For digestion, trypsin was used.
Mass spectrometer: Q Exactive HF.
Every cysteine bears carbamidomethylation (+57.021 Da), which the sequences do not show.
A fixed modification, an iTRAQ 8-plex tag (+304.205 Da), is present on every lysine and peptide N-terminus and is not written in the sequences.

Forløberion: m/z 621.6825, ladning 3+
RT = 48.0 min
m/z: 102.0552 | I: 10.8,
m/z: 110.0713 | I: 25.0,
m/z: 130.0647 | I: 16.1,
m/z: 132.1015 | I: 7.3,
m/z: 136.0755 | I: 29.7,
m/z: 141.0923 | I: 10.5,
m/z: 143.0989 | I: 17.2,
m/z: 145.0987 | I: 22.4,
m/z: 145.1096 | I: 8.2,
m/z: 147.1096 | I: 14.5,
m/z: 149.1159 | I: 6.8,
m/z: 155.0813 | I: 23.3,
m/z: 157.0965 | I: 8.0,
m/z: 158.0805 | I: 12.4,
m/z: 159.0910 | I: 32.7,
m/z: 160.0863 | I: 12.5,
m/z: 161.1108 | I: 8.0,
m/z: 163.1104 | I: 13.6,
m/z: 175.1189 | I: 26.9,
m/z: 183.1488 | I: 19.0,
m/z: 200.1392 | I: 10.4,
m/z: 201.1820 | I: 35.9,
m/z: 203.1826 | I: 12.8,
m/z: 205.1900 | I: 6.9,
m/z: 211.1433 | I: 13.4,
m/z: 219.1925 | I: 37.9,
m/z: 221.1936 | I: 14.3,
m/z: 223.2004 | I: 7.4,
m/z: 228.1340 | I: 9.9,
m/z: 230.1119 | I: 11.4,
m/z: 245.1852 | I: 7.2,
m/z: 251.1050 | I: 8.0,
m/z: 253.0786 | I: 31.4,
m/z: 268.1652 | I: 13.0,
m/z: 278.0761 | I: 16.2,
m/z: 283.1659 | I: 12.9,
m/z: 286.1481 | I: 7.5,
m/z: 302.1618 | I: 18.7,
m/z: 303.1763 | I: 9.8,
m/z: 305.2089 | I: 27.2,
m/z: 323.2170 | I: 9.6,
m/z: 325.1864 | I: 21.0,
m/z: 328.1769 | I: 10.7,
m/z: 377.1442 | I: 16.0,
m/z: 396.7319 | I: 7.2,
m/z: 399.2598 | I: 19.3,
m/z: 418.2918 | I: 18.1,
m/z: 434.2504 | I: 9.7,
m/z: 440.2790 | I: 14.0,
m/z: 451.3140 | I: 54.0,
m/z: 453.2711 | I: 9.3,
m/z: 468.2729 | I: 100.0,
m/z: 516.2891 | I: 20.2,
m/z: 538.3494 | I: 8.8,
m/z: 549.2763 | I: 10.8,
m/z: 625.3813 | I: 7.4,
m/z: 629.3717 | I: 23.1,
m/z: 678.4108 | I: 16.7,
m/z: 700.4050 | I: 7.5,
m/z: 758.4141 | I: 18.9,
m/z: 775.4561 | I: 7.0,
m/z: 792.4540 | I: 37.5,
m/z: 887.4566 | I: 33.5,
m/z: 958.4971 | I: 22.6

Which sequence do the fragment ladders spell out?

The precursor ion (m/z 621.6825, charge 3+) has a neutral mass of 1862.026 Da.

The y ladder begins at 19.018 (water plus a proton) and is read from the C-terminus:
y1 175.1189: +156.1011 = R
y2 303.1763: +128.0574 = Q
y4 516.2891: +213.1128 = a gap (could be G + R, or N + V, in either order)
y5 629.3717: +113.0826 = L/I
y6 758.4141: +129.0424 = E
y7 887.4566: +129.0425 = E
y8 958.4971: +71.0405 = A
Difference between MH+ and the last y ion: 904.54 = an unresolved gap

b series, N-terminal residue first, counted from a proton (1.007):
b1 468.2729: +467.2656 = Y with the terminal +304.21
b3 678.4108: +210.1379 = a gap (could be L/I + P, in either order)
b4 792.4540: +114.0432 = N

b 792.4540 plus y 958.4971 differs from the neutral mass plus two protons by 113.09 = L/I

That gives Y[210.1379 Da]NLAEEL[213.1128 Da]QR; these steps do not settle the rest. L = Leu or Ile.

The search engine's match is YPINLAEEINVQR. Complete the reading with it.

- PI: calculated 210.137, observed 210.1379
- NV: calculated 213.111, observed 213.1128
Total: 1862.020 Da calculated, 1862.026 Da from the precursor.

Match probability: 99%
Annotated peaks: E immonium (102.0552) | Y immonium (136.0755) | y(1) (175.1189) | y(2)-NH3 (286.1481) | y(2) (303.1763) | int(PIN) (325.1864) | a(1) (440.2790) | b(1) (468.2729) | y(4) (516.2891) | y(5) (629.3717) | b(3) (678.4108) | y(6) (758.4141) | b(4) (792.4540) | y(7) (887.4566) | y(8) (958.4971)